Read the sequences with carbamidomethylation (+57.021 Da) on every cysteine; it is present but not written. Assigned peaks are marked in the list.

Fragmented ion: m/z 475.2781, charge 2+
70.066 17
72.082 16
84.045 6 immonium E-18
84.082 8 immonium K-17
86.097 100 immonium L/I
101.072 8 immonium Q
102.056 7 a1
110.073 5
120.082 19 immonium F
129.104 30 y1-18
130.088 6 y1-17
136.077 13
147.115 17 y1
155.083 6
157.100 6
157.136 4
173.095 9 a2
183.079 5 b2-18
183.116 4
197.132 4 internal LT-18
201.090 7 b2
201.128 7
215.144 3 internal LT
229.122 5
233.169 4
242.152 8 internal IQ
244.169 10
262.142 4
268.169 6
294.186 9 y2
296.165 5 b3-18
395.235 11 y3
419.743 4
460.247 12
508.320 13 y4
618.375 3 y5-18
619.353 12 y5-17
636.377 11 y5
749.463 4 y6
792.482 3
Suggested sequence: EAIQLTFK (high)
PTMs: none | Explained intensity: 71% | Bond coverage: 6 of 7 | Source protein: Structural maintenance of chromosomes protein 3 (SMC3, Q9UQE7) | Protein's organism: Homo sapiens | Observed mass: 948.542 Da | Specificity: one end was not made by the enzyme

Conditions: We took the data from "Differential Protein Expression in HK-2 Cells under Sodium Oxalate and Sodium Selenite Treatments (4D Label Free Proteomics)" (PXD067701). The sample was obtained from Homo sapiens. Recorded for this sample: strain: HK-2; material: cells. The protease used was trypsin. Instrument used: Q Exactive. Fragmentation used: HCD.